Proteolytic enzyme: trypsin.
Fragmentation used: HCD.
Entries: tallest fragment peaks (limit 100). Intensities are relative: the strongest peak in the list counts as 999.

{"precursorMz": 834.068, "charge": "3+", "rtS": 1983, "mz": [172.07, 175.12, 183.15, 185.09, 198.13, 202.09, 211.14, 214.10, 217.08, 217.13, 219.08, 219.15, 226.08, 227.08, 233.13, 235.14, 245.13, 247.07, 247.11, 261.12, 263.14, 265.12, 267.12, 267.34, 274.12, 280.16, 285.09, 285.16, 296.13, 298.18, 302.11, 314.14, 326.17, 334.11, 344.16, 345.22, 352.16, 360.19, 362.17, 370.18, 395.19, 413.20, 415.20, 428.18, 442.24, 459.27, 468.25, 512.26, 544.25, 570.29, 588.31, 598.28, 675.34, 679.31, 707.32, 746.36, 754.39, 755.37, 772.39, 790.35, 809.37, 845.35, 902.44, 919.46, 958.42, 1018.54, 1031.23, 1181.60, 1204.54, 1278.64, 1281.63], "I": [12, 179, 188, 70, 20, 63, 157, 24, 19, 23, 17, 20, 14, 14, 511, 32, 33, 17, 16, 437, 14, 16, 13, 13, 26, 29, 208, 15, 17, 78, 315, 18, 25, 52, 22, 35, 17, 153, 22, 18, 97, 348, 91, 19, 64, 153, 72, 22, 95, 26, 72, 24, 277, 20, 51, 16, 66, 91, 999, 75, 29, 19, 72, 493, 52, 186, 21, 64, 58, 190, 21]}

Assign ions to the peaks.
internal NG 172.07; y1 175.12; internal LP-CO 183.15; internal PS 185.09; internal LP 211.14; internal SE 217.08; internal FP-CO 217.13; internal DM-CO 219.08; internal PY-CO 233.13; internal YV-CO 235.14; internal FP 245.13; internal DM 247.07; internal YT-H2O 247.11; internal PY 261.12; internal YV 263.14; internal YT 265.12; a2 274.12; internal PLS-H2O 280.16; internal NGL 285.16; internal PSE-H2O 296.13; internal PLS 298.18; b2 302.11; internal PSE 314.14; internal DLP 326.17; internal SDM 334.11; internal YTP-H2O 344.16; y3 345.22; internal PYV 360.19; internal YTP 362.17; internal PLSD 413.20; b3 415.20; internal PSEN 428.18; y4-NH3 442.24; y4 459.27; b4 512.26; internal PLSDM 544.25; y5-H2O 570.29; y5 588.31; internal PSENGL 598.28; y6 675.34; y7-H2O 754.39; y7-NH3 755.37; y7 772.39; y8-NH3 902.44; y8 919.46; b8 958.42; y9 1018.54; y10 1181.60; b10-H2O 1204.54; y11 1278.64

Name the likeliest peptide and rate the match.
WDLPLSDMYTPYVFPSENGLR (0.99)

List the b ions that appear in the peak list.
b2, b3, b4 and b8.